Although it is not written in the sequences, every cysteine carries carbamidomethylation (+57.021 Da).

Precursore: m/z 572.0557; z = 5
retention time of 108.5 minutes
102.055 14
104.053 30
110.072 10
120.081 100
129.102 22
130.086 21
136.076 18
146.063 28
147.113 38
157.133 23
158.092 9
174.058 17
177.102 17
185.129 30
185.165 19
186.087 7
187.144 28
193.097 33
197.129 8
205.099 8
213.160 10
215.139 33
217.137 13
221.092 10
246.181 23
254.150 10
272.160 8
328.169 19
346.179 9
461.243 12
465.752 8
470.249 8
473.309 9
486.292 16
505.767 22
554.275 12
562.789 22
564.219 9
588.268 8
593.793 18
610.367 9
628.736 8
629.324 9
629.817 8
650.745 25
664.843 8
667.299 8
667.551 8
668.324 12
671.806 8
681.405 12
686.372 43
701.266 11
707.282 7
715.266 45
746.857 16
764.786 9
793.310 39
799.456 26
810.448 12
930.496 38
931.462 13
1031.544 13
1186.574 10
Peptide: [+42.0106]-MEEYHRHCDEVGFNAEEAHNIVK 0.99
Modifications: acetylation on the N-terminus; Molecular formula: C121H178N36O41S2; Calculated monoisotopic mass: 2855.2392 Da; Error: +1.0 ppm; Share of listed intensity explained: 53%; Bonds covered: 13 of 22; Source protein: Dynein light chain Tctex-type 3 (DYNLT3, P51808); Location: 1-23; Protein's organism: Homo sapiens; Stretches of unproven order: E2-D9, V11-G12, N20-I21
Annotation: 102.055: imm(E), 104.053: imm(M), 110.072: imm(H), 120.081: imm(F), 129.102: y1-H2O, 130.086: y1-NH3, 136.076: imm(Y), 146.063: a1, 147.113: y1, 158.092: int NA-CO, 174.058: b1, 177.102: int GF-CO, 185.165: int IV-CO, 186.087: int NA, 205.099: int GF, 213.160: int IV, 246.181: y2, 461.243: y8-H2O²⁺, 470.249: y8²⁺, 473.309: y4, 505.767: y9²⁺, 554.275: y10-NH3²⁺, 562.789: y10²⁺, 610.367: y5, 650.745: b9²⁺, 681.405: y6, 715.266: b10²⁺, 793.310: b12²⁺, 810.448: y7

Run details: Taxon: Homo sapiens. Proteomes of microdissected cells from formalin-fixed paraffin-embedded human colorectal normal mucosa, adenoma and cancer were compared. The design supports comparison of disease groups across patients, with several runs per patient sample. The sample: material: colorectal tissue, microdissected cells (FFPE); clinical group: adenoma. Digest: trypsin. The fragments were produced by HCD.